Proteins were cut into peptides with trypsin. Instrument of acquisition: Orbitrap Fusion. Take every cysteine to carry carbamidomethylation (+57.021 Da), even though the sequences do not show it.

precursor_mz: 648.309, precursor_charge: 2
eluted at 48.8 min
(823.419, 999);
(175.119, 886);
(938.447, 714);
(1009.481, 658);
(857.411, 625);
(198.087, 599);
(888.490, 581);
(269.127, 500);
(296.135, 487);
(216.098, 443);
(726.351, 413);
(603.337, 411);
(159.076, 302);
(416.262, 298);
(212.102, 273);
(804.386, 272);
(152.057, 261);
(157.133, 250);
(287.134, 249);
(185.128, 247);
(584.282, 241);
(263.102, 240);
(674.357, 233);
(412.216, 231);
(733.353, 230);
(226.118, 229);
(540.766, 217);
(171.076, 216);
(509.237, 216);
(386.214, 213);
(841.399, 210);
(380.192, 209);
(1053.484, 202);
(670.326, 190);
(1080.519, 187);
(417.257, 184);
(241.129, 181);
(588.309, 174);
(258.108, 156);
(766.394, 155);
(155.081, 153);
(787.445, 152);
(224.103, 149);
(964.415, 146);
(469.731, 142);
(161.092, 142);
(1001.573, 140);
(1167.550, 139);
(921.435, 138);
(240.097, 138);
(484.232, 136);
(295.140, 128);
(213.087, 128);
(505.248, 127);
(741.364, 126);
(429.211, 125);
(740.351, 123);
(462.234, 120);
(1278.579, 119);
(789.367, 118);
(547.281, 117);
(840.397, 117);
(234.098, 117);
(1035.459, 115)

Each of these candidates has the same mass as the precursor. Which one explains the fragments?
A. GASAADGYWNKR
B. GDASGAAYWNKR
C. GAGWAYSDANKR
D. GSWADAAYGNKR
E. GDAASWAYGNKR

A: GASAADGYWNKR.

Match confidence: 99%
Ions assigned: y6 823.419; y1 175.119; y7 938.447; y8 1009.481; b3-18 198.087; b4-18 269.127; b3 216.098; y4 603.337; internal AS 159.076; b4 287.134; y10^2 584.282; y6^2 412.216; y9^2 540.766; y9 1080.519; y3 417.257; internal AAD 258.108; y5 766.394; y7^2 469.731; y10 1167.550; y7-17 921.435; y8^2 505.248
Likely also present: FDACAADTEAAR, charge 2, m/z 649.28; its peaks: b2 263.102; y5 547.281; y7 733.353; y8 804.386; y9 964.415; y10 1035.459